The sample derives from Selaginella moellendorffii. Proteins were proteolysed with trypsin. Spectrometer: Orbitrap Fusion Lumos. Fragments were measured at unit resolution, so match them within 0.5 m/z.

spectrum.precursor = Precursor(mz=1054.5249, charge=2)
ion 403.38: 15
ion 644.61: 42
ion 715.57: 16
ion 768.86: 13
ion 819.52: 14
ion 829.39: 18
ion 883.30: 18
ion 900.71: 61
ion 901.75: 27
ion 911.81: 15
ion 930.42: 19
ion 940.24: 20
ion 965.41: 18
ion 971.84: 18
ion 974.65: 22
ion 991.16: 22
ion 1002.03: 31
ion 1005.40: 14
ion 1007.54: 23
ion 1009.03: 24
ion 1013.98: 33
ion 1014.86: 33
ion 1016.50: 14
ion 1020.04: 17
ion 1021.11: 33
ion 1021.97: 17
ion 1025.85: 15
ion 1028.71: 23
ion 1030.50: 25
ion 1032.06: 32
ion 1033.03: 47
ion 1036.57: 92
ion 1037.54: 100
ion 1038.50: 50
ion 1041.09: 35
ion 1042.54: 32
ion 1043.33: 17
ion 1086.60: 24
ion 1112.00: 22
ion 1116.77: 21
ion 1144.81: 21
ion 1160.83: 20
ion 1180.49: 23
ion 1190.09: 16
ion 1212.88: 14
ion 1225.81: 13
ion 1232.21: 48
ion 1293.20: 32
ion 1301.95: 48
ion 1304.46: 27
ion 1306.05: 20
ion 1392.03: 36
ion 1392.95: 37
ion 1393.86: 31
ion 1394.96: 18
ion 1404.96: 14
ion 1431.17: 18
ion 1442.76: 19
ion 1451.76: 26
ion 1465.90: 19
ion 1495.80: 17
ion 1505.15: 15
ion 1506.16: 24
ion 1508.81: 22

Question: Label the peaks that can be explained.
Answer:
y3 403.38
y6 644.61
y7 715.57
y9 900.71
y9 M+1 901.75
y18(2+) 940.24
y10 1013.98
y11 1160.83
y14 1392.03
y14 M+1 1392.95
y15 1505.15

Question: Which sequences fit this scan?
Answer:
* DNTSWLSGSFLGQAGALIDR, near certain, 99%

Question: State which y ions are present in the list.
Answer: y3, y6, y7, y9, y10, y11, y14, y15 and y18.

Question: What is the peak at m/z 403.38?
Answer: mz=403.38; ion=y3; description=the last 3 residues (IDR), charge 1+

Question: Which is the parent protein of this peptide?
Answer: AAA+ ATPase domain-containing protein (SELMODRAFT_426967, D8SY25), residues 631 to 650 (other genes whose proteins hold it: 1).

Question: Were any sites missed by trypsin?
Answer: Missed sites: 0.